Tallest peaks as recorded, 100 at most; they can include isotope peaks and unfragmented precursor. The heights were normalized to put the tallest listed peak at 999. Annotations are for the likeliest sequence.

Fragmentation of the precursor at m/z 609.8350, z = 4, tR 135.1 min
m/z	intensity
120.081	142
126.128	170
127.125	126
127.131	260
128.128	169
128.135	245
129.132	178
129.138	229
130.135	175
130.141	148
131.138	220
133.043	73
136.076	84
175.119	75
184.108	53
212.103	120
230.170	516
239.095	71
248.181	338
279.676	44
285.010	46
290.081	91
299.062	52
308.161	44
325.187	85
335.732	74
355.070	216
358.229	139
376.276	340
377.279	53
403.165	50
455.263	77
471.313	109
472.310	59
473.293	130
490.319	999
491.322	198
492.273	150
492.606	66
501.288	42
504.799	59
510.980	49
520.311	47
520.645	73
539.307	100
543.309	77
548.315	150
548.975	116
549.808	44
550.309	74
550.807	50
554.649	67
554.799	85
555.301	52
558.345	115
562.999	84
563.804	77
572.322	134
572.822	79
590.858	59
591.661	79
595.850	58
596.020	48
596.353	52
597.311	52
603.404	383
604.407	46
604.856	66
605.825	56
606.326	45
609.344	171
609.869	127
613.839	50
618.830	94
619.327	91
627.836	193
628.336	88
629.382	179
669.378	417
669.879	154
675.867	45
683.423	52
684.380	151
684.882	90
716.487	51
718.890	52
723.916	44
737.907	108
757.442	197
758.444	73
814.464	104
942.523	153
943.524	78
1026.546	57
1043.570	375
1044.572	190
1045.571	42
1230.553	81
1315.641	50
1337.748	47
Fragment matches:
reporter: 126.13
reporter: 127.13
reporter: 127.13
reporter: 128.13
reporter: 128.14
reporter: 129.13
reporter: 129.14
reporter: 130.14
reporter: 130.14
reporter: 131.14
immonium C(cam): 133.04
intact tag: 230.17
b1: 358.23
y1: 376.28
y1 13C: 377.28
LC[Carbamidomethyl]E internal: 403.17
b2: 471.31
y2-H2O: 472.31
y2-NH3: 473.29
y2: 490.32
y2 13C: 491.32
b3: 558.35
y3: 603.40
y3 13C: 604.41
b4: 629.38
y4: 716.49
b5: 757.44
b5 13C: 758.44
b6: 814.46
b7: 942.52
b7 13C: 943.52
Plausible peptides: {"[TMT6plex]-QLSAQGQM[Oxidation]TQLC[Carbamidomethyl]ELINK[TMT6plex]": "90%"}
PTMs: a TMT 6/10/11-plex tag on the N-terminus, oxidation on M8, carbamidomethylation on C12 and a TMT 6/10/11-plex tag on K17 | Share of listed intensity explained: 48% | Bonds covered: 11 of 16 | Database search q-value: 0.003 | Protein match: COP9 signalosome complex subunit 3 (COPS3, Q9UNS2) | Precursor neutral mass: 2435.311 Da

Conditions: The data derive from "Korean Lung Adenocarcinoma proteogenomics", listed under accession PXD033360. The analysed material came from Homo sapiens. Recorded for this sample: material: lung tissue; clinical group: never-smoker lung adenocarcinoma without EGFR or ALK alteration; extract: tryptic peptides, high-pH reversed-phase fraction, global proteome; fraction: 8. The peptides come from proteins digested with trypsin. MS instrument: Q Exactive | fragmentation: HCD.